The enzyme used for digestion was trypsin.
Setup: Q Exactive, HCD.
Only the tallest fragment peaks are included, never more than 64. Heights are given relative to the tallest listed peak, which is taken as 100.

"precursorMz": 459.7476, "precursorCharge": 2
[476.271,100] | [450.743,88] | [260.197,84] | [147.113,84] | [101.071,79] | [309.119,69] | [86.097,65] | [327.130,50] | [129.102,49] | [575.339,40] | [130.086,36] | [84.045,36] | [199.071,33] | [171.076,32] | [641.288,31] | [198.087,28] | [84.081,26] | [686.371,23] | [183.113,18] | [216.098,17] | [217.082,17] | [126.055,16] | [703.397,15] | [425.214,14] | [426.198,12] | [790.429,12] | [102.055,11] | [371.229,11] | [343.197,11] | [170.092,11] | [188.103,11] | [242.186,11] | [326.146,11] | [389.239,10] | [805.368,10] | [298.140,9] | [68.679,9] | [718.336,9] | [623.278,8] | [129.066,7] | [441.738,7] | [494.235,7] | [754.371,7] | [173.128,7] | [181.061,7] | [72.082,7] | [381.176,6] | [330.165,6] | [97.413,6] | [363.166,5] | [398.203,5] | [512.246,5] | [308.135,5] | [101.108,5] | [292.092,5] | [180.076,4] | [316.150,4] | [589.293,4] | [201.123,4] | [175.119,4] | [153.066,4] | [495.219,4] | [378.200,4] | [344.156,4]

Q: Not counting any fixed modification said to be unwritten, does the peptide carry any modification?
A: Nope.

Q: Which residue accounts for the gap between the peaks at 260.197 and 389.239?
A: The step is 129.042; glutamate (E) has residue mass 129.043 and matches it.

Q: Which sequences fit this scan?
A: QSQVSELK
Probability correct: 99%

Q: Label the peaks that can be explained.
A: y4 = 476.27, parent-H2O(2+) = 450.74, y2 = 260.20, y1 = 147.11, a1 = 101.07, imm(L/I) = 86.10, b3-NH3 = 327.13, y1-H2O = 129.10, y5 = 575.34, y1-NH3 = 130.09, imm(E-H2O) = 84.05, b2-NH3 = 199.07, b6-H2O = 641.29, b2-H2O = 198.09, imm(K-NH3) = 84.08, y6-NH3 = 686.37, b2 = 216.10, int. SE = 217.08, y6 = 703.40, b4-H2O = 425.21, b4-NH3 = 426.20, y7 = 790.43, imm(E) = 102.06, y3-H2O = 371.23, y6-H2O(2+) = 343.20, a2 = 188.10, y2-H2O = 242.19, b3-H2O = 326.15, y3 = 389.24, int. VSE-H2O = 298.14, b7-H2O = 754.37, imm(V) = 72.08, int. SEL = 330.17, b5-H2O = 512.25, imm(K) = 101.11, int. VSE = 316.15, b3 = 344.16

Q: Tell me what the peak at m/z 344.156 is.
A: Ion: b3. m/z: 344.156. Corresponds to the first 3 residues (QSQ), charge 1+.